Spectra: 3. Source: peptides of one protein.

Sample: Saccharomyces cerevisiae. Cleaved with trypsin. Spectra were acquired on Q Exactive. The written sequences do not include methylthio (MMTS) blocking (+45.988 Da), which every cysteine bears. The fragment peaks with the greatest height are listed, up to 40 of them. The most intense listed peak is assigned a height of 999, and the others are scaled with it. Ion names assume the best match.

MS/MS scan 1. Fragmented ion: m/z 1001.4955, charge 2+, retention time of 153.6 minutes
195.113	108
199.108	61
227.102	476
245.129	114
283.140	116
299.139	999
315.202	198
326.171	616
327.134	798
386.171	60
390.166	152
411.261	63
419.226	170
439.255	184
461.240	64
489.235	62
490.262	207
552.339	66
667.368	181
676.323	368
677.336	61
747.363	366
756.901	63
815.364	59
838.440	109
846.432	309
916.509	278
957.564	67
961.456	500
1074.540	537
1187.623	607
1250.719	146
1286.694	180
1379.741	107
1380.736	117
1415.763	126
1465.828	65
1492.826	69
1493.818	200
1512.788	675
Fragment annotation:
419.226	y4
490.262	y5
676.323	y7
747.363	y8
846.432	y9
961.456	y10
1074.540	y11
1187.623	y12
1286.694	y13
1512.788	y15
756.901	y15++
838.440	y16++
327.134	b2
815.364	b6
299.139	a2
199.108	int PE-CO
227.102	int PE
326.171	int PEV
390.166	int YPE
439.255	int PEVI
489.235	int YPEV
552.339	int PEVIL
667.368	int PEVILD
Ranked matches:
1) YYYPEVILDVAGEASNAK	near certain, 99%

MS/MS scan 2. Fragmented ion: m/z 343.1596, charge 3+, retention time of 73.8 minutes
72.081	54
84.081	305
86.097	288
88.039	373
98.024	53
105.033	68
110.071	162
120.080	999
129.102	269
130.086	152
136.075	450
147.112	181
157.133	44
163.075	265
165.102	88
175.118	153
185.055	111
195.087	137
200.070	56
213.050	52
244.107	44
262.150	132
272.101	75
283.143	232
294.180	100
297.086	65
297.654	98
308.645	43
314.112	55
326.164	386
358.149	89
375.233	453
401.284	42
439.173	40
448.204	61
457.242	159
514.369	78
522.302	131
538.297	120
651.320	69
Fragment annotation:
147.112	y1
294.180	y2
457.242	y3
297.654	y4++
651.320	y5
326.164	y5++
129.102	y1-H2O
130.086	y1-NH3
448.204	y7-NH3++
213.050	b2-NH3
88.039	a1
195.087	int GH
358.149	int GHY
84.081	imm(K-NH3)
110.071	imm(H)
120.080	imm(F)
136.075	imm(Y)
Ranked matches:
1) DNFGHYFK	near certain, 99%

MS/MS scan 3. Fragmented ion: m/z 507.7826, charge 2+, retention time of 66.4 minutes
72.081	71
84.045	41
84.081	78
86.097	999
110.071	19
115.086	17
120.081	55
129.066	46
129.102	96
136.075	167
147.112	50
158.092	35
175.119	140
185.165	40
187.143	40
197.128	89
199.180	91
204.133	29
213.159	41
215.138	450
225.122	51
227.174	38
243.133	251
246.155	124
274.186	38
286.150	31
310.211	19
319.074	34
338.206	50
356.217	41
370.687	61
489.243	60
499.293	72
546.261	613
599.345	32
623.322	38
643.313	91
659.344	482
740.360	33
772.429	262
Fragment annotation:
175.119	y1
246.155	y2
489.243	y4
546.261	y5
659.344	y6
772.429	y7
243.133	b2
356.217	b3
158.092	y1-NH3
225.122	b2-H2O
338.206	b3-H2O
215.138	a2
199.180	int II-CO
227.174	int II
84.045	imm(E-H2O)
86.097	imm(L/I)
Ranked matches:
1) EIILGNEAR	near certain, 99%

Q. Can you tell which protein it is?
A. Mannosyl-oligosaccharide glucosidase (CWH41, P53008).

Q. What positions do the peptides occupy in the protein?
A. DNFGHYFK (201-208), EIILGNEAR (462-470), YYYPEVILDVAGEASNAK (761-778).

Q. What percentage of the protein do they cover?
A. 35 of 833 residues (4%).